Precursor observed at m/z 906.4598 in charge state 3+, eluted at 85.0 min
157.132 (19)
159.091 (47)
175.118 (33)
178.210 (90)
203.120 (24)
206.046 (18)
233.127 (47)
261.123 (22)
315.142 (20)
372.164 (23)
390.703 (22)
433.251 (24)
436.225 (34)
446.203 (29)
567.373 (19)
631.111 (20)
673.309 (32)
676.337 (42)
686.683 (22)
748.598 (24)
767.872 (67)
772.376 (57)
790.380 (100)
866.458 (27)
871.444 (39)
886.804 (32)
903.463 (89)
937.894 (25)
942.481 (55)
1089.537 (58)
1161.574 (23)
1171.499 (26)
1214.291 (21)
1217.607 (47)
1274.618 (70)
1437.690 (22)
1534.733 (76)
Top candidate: MVAGWQVVALQPYGGAWLNSWLDR, probability 99%
Modifications: none
Monoisotopic mass: 2716.3584 Da
Mass error: -0.3 ppm
Protein match: Probable M18 family aminopeptidase 2 (apeB, I7FLC6)
Protein positions: 91-114
Protein's organism: Mycolicibacterium smegmatis
Stretches of unproven order: M1-Q6, L10-Q11, G15-A16, S20-D23
Peaks accounted for:
175.118,y(1)
676.337,y(5)
790.380,y(6)
903.463,y(7)
1089.537,y(8)
1217.607,y(10)
1274.618,y(11)
1437.690,y(12)
1534.733,y(13)
767.872,y(13)²⁺
673.309,b(6)
772.376,b(7)
871.444,b(8)
942.481,b(9)
203.120,a(2)
233.127,internal PY-CO
261.123,internal PY
315.142,internal WQ
372.164,internal GWQ
446.203,internal QPYG
159.091,immonium W

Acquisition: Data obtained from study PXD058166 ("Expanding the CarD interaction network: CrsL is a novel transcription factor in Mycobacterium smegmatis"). The origin of the sample is Mycolicibacterium smegmatis. Sample conditions: material: cells; genotype: ApeB-FLAG; treatment: anhydrotetracycline induction; dose: 10 ng/mL anhydrotetracycline; time: stationary phase (24 h); medium: Middlebrook 7H9 with 0.2% glycerol and 0.05% Tween 80; extract: anti-FLAG immunoprecipitation eluate. The digesting enzyme was trypsin. Instrument: Orbitrap Fusion Lumos; fragmentation: HCD.